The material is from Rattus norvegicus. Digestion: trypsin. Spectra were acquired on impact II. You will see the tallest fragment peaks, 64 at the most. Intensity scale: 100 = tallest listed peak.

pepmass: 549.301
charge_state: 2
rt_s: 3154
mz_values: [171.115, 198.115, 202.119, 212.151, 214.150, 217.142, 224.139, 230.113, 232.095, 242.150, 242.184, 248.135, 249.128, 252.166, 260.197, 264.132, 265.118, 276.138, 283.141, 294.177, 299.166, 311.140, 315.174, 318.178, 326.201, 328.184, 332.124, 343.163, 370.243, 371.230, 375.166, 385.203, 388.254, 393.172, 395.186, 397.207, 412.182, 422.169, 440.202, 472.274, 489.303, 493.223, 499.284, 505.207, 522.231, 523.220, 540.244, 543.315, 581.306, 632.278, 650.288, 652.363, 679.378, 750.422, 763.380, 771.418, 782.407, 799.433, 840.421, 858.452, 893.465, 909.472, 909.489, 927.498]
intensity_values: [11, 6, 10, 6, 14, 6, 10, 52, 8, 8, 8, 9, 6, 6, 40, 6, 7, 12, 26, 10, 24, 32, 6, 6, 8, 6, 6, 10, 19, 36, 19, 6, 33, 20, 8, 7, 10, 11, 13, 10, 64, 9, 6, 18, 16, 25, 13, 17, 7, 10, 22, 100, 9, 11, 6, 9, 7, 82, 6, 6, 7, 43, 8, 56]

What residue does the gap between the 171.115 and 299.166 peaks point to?
The step is 128.051; glutamine (Q) has residue mass 128.059 and matches it.

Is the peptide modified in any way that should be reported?
No, none to report.

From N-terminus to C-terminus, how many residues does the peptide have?
9 residues long.

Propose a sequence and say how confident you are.
GIQFYTQLK (0.99)

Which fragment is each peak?
- b2, 171.115
- TQ-CO internal, 202.119
- TQ internal, 230.113
- IQ internal, 242.150
- y2-H2O, 242.184
- y2, 260.197
- YT internal, 265.118
- b3, 299.166
- FY internal, 311.140
- y5-NH3^2, 318.178
- y3-H2O, 370.243
- y3-NH3, 371.230
- y3, 388.254
- y4-NH3, 472.274
- y4, 489.303
- QFYT internal, 540.244
- y5, 652.363
- y6-NH3, 782.407
- y6, 799.433
- y7-H2O, 909.489
- y7, 927.498

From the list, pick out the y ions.
y2, y3, y4, y5, y6 and y7.

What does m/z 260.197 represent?
m/z 260.197 corresponds to y2, i.e. the last 2 residues (LK), charge 1+.